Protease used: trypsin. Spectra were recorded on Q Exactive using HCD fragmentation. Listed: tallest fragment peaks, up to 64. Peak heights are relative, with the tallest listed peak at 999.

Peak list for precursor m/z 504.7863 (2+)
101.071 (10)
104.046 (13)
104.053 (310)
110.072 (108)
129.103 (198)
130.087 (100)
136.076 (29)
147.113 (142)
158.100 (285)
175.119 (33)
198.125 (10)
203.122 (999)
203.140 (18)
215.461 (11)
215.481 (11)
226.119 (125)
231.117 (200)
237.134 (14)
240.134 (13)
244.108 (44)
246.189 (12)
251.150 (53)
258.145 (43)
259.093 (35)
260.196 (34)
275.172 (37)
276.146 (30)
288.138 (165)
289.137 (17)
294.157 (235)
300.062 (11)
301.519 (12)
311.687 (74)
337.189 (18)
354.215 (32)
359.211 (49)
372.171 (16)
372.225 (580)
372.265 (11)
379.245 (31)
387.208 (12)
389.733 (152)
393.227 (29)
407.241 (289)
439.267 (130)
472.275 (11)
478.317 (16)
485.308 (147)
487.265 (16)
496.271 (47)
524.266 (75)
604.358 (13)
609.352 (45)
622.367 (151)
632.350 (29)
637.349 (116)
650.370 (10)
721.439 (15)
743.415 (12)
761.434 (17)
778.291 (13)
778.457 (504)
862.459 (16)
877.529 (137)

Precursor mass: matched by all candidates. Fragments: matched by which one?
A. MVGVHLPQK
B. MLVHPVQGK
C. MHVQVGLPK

A, that is, MVGVHLPQK.

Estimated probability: 0.99
Peaks accounted for:
- 101.071: Imm-Q
- 104.053: Imm-M
- 110.072: Imm-H
- 129.103: y1-H2O
- 130.087: y1-NH3
- 147.113: y1
- 198.125: internal PQ-CO
- 203.122: a2
- 226.119: internal PQ
- 231.117: b2
- 237.134: internal VH
- 251.150: internal HL
- 258.145: y2-NH3
- 275.172: y2
- 288.138: b3
- 294.157: internal GVH
- 311.687: y5²⁺
- 354.215: y3-H2O
- 359.211: a4
- 372.225: y3
- 387.208: b4
- 389.733: y7²⁺
- 393.227: internal VGVH
- 407.241: internal GVHL
- 439.267: y8²⁺
- 485.308: y4
- 496.271: precursor-NH3²⁺
- 524.266: b5
- 609.352: a6
- 622.367: y5
- 637.349: b6
- 721.439: y6
- 761.434: y7-NH3
- 778.457: y7
- 862.459: b8
- 877.529: y8